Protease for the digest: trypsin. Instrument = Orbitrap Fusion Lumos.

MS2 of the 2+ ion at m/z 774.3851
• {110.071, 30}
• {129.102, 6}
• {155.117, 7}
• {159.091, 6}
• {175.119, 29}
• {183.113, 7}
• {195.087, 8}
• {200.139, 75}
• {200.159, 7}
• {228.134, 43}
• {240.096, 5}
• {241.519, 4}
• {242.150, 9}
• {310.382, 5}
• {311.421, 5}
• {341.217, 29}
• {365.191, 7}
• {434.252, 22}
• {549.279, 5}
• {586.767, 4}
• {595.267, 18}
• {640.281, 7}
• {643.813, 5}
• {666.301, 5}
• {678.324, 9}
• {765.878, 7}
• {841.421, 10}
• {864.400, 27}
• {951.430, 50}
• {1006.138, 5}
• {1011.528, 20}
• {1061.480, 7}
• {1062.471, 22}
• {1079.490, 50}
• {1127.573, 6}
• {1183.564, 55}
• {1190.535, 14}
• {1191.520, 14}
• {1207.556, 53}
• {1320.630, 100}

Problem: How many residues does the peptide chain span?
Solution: 12 amino acid residues.

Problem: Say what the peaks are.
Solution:
- 159.09: immonium W
- 175.12: y1
- 200.14: a2
- 228.13: b2
- 242.15: int LQ
- 341.22: b3
- 434.25: y3
- 549.28: y4
- 595.27: y9-H2O++
- 678.32: y5
- 864.40: y6
- 951.43: y7
- 1061.48: y8-H2O
- 1062.47: y8-NH3
- 1079.49: y8
- 1207.56: y9
- 1320.63: y10

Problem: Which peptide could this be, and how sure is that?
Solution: NLLQQSWEDMKR - 0.99

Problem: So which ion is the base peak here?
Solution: m/z 1320.630 represents y10, namely the last 10 residues (LQQSWEDMKR), charge 1+.